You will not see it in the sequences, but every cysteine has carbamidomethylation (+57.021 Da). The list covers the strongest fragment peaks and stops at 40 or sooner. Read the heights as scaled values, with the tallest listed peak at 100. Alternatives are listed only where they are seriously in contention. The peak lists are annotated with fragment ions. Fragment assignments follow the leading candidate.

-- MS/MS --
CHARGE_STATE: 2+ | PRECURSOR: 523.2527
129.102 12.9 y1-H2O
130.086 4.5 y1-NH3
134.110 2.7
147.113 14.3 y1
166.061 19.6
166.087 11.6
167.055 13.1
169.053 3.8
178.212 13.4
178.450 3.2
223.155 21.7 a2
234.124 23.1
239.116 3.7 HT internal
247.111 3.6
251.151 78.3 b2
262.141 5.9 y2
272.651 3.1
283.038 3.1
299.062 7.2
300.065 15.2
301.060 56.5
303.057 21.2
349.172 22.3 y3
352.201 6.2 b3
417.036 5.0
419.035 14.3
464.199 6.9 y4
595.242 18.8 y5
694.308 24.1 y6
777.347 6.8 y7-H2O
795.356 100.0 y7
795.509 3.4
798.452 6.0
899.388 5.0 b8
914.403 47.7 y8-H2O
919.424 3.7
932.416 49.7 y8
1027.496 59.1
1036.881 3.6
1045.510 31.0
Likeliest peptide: LHTVMDSDK
Confidence in the match: 99%
Mods: none | Formula: C43H72N12O16S | Share of listed intensity explained: 57% | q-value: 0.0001 | Neutral mass: 1044.491 Da | Residues whose order the peaks leave open: none

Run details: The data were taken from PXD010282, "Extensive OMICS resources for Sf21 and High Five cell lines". The study's record names Spodoptera frugiperda and Trichoplusia ni. Experimental condition: strain: High Five; material: cells; extract: tryptic peptides, high pH reversed-phase prefractionated; method: MaxQuant Andromeda peak list, HCD FTMS. Digest: trypsin. Fragment m/z values are singly charged equivalents where a charge could be assigned, and as recorded otherwise.